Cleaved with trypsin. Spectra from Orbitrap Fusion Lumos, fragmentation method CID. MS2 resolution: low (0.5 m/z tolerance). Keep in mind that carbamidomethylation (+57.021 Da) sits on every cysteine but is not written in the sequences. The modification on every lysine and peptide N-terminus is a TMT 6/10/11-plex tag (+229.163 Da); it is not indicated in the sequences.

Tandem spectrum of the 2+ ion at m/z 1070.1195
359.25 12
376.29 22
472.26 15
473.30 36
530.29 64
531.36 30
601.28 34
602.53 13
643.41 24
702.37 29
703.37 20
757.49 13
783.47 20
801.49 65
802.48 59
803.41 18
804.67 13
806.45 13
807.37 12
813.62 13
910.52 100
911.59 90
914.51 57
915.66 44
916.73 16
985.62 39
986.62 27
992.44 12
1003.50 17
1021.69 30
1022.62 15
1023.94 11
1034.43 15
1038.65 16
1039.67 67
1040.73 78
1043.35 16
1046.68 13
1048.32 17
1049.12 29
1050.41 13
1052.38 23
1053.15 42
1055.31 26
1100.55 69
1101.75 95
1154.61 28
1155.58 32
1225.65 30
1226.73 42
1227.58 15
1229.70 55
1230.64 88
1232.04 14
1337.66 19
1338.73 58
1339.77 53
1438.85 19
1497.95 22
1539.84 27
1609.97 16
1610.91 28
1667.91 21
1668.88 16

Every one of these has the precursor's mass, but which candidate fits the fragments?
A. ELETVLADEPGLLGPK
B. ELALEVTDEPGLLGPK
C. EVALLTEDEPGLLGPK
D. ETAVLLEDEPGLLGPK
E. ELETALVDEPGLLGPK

Candidate A: ELETVLADEPGLLGPK.

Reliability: 99%
Marked peaks: 359.25 is b(1) or y(1)-17, 376.29 is y(1), 472.26 is b(2), 473.30 is y(2), 530.29 is y(3), 531.36 is y(3) iso1, 601.28 is b(3), 643.41 is y(4), 702.37 is b(4), 783.47 is b(5)-18, 801.49 is b(5), 813.62 is y(6), 910.52 is y(7), 914.51 is b(6), 985.62 is b(7), 986.62 is b(7) iso1, 1021.69 is y(8)-18, 1039.67 is y(8), 1100.55 is b(8), 1154.61 is y(9), 1225.65 is y(10), 1229.70 is b(9), 1338.73 is y(11), 1339.77 is y(11) iso1, 1609.97 is b(13), 1667.91 is y(14), 1668.88 is y(14) iso1